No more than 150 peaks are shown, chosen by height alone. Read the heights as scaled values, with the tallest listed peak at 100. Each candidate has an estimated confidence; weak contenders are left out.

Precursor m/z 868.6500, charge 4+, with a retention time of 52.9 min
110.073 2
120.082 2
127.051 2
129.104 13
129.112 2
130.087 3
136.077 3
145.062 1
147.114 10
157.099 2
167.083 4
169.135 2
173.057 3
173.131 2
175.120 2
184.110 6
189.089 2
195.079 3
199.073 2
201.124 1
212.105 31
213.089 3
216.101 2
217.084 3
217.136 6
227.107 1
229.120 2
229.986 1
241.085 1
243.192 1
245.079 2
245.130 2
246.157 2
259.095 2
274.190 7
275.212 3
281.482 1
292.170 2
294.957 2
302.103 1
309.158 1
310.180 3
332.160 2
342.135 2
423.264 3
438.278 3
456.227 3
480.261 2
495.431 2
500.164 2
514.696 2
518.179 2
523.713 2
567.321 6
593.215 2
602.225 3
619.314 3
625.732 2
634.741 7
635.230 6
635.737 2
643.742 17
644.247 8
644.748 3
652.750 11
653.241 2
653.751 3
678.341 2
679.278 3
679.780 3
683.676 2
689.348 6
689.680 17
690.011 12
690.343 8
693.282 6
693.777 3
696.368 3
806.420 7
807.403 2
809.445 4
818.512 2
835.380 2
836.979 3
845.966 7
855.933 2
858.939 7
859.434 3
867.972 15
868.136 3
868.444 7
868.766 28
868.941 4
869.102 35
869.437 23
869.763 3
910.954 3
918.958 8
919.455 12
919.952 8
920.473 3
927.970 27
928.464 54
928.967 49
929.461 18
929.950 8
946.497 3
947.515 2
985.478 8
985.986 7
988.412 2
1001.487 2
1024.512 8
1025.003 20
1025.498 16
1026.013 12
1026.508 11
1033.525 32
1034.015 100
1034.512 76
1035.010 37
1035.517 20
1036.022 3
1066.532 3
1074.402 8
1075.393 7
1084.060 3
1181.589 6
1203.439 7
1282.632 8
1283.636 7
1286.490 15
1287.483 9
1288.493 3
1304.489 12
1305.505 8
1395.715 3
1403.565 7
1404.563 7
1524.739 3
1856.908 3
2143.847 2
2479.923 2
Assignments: 147.114 = y1 +K | 275.212 = y2 +K | 438.278 = y3 +Y | 567.321 = y4 +E | 696.368 = y5 +E | 809.445 = y6 +L | 1066.532 = y8 +QE | 1181.589 = y9 +D | 1282.632 = y10 +T | 1395.715 = y11 +L | 927.970 = y15²⁺ | 1033.525 = y17²⁺ +PN | 689.348 = y17³⁺ | 129.104 = y1-H2O | 130.087 = y1-NH3 | 678.341 = y5-H2O | 920.473 = y7-H2O | 918.958 = y15-H2O²⁺ | 919.455 = y15-NH3²⁺ | 1024.512 = y17-H2O²⁺ | 1025.003 = y17-NH3²⁺ | 259.095 = a2 | 309.158 = internal PNP | 456.227 = internal PNPF | 120.082 = imm(F) | 136.077 = imm(Y) | 919.952 = y15-NH3²⁺ isotope | 928.464 = y15²⁺ isotope | 928.967 = y15²⁺ 2nd isotope | 929.461 = y15²⁺ 3rd isotope | 1025.498 = y17-NH3²⁺ isotope | 1283.636 = y10 isotope
Assignment: (+42.01)-DEDTKDDSEETVPNPFSQLTDQELEEYKK, 90%
Modified residues: acetylation on the N-terminus
Theoretical neutral mass: 3470.5373 Da
Precursor mass error: +9.7 ppm
Backbone bonds with an ion: 12 of 28
Protein match: Beta-adducin (ADD2, P35612)
Residues: 542-570
Protein's organism: Homo sapiens
Observed mass: 3470.571 Da
Order not fixed by the main ion series: D1-V12, P13-N14, P15-Q18, Q22-E23

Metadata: The sample derives from Homo sapiens. Frag. method: HCD.